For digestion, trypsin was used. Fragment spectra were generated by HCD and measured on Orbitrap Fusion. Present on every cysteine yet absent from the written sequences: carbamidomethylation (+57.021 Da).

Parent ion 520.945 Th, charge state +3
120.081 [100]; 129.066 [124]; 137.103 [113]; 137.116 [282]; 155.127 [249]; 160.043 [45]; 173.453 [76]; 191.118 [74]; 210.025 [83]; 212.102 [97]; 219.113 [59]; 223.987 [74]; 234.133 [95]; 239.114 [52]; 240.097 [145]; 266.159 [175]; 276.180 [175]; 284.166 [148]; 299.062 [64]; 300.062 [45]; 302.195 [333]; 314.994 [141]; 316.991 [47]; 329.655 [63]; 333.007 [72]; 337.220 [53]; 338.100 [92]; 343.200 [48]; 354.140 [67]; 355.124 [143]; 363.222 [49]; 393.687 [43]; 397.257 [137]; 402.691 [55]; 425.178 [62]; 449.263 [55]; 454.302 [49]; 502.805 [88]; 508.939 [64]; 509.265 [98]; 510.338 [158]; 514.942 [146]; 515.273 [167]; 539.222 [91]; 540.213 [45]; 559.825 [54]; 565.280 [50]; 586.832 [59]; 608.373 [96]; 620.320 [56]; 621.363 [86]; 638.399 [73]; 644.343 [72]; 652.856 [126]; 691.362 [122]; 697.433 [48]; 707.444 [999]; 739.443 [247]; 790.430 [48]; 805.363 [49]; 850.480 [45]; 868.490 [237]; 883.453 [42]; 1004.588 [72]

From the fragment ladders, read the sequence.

A precursor at m/z 520.945 with charge 3+ means a neutral mass of 1559.813 Da.

Series: y; read from: C-terminus; start: water plus a proton (19.018):
y1 155.127: +136.109 = K(+8.01)
y2 284.166: +129.039 = E
y3 397.257: +113.091 = L/I
y4 510.338: +113.081 = L/I
y5 638.399: +128.061 = Q
y6 739.443: +101.044 = T
y7 868.490: +129.047 = E
y8 1004.588: +136.098 = K(+8.01)
From the final y ion to the full peptide (MH+): 556.23 = a gap, not read here

Combined: {556.23}K(+8)ETQLLEK(+8). These steps give only the mass of each gap. Any L could be I.

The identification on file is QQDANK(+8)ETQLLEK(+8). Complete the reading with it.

The gap of 556.23 is QQDAN, calculated 556.224.
Calculated mass 1559.813 Da; observed 1559.813 Da.

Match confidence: 0.99
Matched peaks: y1-H2O 137.116, y1 155.127, b2-H2O 239.114, b2-NH3 240.097, y2-H2O 266.159, y2 284.166, internal-TQL 343.200, b3-H2O 354.140, b3-NH3 355.124, y3 397.257, b7-H2O 2+ 402.691, b4-H2O 425.178, y8 2+ 502.805, y4 510.338, precursor-H2O 3+ 514.942, precursor-NH3 3+ 515.273, b5-H2O 539.222, b5-NH3 540.213, y9 2+ 559.825, y10-NH3 2+ 586.832, y5-NH3 621.363, y5 638.399, y11-NH3 2+ 644.343, y11 2+ 652.856, y6 739.443, b7-NH3 805.363, y7-H2O 850.480, y7 868.490, y8 1004.588